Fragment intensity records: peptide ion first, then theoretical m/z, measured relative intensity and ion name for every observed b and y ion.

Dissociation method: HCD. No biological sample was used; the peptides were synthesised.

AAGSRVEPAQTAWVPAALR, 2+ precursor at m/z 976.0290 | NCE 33
175.119 39 y1
288.203 10 y2
443.236 16 b5
527.330 33 y5
534.775 8 b11 2+
663.333 12 b13 2+
671.347 45 b7
812.478 13 y7
839.437 8 b9
883.515 13 y8
967.496 21 b10
984.562 15 y9
1068.543 6 b11
1139.580 15 b12
1280.711 100 y12
1325.660 14 b13
1409.754 25 y13
1424.728 34 b14
1508.822 15 y14
1776.939 10 b18

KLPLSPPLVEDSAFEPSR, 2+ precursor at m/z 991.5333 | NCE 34
175.119 10 y1
242.186 4 b2
339.239 2 b3
359.204 27 y3
488.246 3 y4
539.355 4 b5
635.315 4 y5
673.833 10 y12 2+
706.352 3 y6
722.359 100 y13 2+
765.875 3 y14 2+
793.384 28 y7
870.944 6 y16 2+
908.411 11 y8
927.486 4 y17 2+
1037.453 15 y9
1136.522 10 y10
1249.606 6 y11
1346.659 20 y12
1443.711 24 y13
1530.743 4 y14

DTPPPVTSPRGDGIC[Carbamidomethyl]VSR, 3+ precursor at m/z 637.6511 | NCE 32
175.119 8 y1
217.082 5 b2
262.151 1 y2
521.250 2 y4
558.783 3 y10 2+
602.299 5 y11 2+
652.822 17 y12 2+
691.356 10 y6
702.357 11 y13 2+
750.883 100 y14 2+
799.409 92 y15 2+
847.936 45 y16 2+
863.404 1 y8

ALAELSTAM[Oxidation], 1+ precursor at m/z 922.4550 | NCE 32
166.053 62 y1
185.128 40 b2
237.090 66 y2
256.166 46 b3
338.138 25 y3
385.208 100 b4
425.170 33 y4
498.292 28 b5
538.254 24 y5
585.324 9 b6
667.297 3 y6
686.372 2 b7
738.334 2 y7
757.409 3 b8

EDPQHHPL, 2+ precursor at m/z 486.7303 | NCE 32
229.155 86 y2
245.077 9 b2
364.696 100 y6 2+
366.214 12 y3
421.183 3 b7 2+
422.209 10 y7 2+
503.272 14 y4
607.247 6 b5
631.331 12 y5
728.384 19 y6
744.306 7 b6

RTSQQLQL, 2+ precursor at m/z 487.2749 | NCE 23
132.102 18 y1
237.127 2 b4 2+
258.156 2 b2
260.160 29 y2
301.156 42 b5 2+
345.188 2 b3
357.698 54 b6 2+
373.245 6 y3
421.728 30 b7 2+
473.247 20 b4
501.303 2 y4
601.305 100 b5
714.389 94 b6
842.448 38 b7

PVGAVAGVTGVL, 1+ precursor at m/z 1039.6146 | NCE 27
197.128 6 b2
254.150 10 b3
325.187 45 b4
389.239 6 y4
424.255 70 b5
495.293 65 b6
545.329 3 y6
552.314 74 b7
616.366 18 y7
651.382 100 b8
715.435 6 y8
752.430 50 b9
786.472 1 y9
809.452 50 b10
843.493 4 y10
908.520 79 b11